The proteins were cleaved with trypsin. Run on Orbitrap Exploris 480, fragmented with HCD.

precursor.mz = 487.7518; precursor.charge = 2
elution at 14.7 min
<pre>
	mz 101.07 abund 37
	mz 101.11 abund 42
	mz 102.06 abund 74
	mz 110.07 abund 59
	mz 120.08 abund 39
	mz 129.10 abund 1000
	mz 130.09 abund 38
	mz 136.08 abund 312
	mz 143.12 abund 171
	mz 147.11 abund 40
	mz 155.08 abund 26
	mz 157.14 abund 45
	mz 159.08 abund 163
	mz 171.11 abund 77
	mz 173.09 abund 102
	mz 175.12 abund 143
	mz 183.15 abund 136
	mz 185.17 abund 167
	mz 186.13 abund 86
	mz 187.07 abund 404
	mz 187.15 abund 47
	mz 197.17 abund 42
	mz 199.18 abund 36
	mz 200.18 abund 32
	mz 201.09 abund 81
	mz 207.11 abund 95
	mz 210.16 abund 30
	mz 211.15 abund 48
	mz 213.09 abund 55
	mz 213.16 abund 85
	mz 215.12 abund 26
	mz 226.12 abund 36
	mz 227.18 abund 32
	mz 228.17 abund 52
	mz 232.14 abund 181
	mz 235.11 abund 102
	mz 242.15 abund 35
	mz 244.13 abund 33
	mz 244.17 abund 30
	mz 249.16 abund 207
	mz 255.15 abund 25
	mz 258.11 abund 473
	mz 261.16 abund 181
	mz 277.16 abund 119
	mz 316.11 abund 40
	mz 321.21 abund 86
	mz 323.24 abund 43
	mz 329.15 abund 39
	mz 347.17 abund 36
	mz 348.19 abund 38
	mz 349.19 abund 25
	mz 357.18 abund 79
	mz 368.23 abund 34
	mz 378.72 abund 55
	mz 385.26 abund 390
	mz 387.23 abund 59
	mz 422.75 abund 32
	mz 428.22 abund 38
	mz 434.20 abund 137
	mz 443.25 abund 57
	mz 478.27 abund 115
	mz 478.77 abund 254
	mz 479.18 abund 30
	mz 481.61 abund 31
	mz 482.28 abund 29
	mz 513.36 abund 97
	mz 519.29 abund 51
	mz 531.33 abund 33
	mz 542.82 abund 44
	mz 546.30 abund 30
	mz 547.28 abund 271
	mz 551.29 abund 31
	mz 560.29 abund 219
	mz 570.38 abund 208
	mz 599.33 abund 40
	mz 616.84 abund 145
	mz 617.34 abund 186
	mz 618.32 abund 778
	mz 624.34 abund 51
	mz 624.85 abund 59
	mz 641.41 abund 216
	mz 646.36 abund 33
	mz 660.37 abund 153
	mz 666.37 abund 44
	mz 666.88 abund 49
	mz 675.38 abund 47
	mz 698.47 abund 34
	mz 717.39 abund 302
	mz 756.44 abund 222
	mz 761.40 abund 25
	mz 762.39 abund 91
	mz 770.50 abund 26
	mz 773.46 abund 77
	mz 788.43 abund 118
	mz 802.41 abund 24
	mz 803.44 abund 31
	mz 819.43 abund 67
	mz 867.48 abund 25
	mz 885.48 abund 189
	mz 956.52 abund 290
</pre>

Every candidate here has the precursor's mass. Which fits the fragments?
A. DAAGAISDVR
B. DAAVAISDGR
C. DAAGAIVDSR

Candidate B.

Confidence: secure
What each peak is: 159.08 a2, 175.12 y1, 187.07 b2, 215.12 y2-NH3, 232.14 y2, 242.15 AAV internal, 258.11 b3, 347.17 y3, 357.18 b4, 428.22 b5, 434.20 y4, 547.28 y5, 618.32 y6, 717.39 y7, 788.43 y8